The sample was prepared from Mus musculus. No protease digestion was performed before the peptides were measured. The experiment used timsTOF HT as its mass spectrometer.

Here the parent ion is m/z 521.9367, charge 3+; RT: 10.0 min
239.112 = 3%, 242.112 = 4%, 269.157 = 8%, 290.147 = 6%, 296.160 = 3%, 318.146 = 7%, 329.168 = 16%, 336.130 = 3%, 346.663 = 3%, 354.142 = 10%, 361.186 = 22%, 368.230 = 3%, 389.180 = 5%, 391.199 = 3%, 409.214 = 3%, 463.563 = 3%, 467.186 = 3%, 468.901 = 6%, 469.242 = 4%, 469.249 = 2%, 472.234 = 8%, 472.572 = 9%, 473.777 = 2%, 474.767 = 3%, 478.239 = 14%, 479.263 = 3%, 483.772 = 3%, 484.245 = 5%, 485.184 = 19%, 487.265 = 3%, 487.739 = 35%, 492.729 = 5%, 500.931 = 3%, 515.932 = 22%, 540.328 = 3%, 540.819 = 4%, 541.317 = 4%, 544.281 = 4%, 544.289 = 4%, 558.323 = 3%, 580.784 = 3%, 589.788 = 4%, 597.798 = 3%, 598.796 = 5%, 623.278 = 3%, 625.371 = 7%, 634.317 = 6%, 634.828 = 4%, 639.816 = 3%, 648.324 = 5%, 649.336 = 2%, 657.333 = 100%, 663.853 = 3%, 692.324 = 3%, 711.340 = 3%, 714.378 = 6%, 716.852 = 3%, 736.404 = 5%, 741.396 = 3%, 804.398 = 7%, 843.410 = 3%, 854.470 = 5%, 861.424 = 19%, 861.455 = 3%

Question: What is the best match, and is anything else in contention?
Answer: HTDMPKTQKEVHL - 99%

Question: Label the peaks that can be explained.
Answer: 239.112: b2; 269.157: y2; 336.130: b3-H2O; 346.663: b6-H2O 2+; 354.142: b3; 368.230: y3; 479.263: y4-H2O; 485.184: b4; 515.932: parent-H2O 3+; 589.788: b10-H2O 2+; 598.796: b10 2+; 625.371: y5; 639.816: b11-NH3 2+; 648.324: b11 2+; 692.324: b6-H2O; 716.852: b12 2+; 736.404: y6-NH3; 854.470: y7

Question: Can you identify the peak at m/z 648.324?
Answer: The annotation at m/z 648.324 is b11 2+, which stands for the first 11 residues (HTDMPKTQKEV), charge 2+.

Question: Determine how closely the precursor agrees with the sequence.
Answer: The m/z should be 521.9364 in theory, so the error is +0.5 ppm.

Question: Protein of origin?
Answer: Insulin-like growth factor 1 (Igf1, P05017), residues 126 to 138.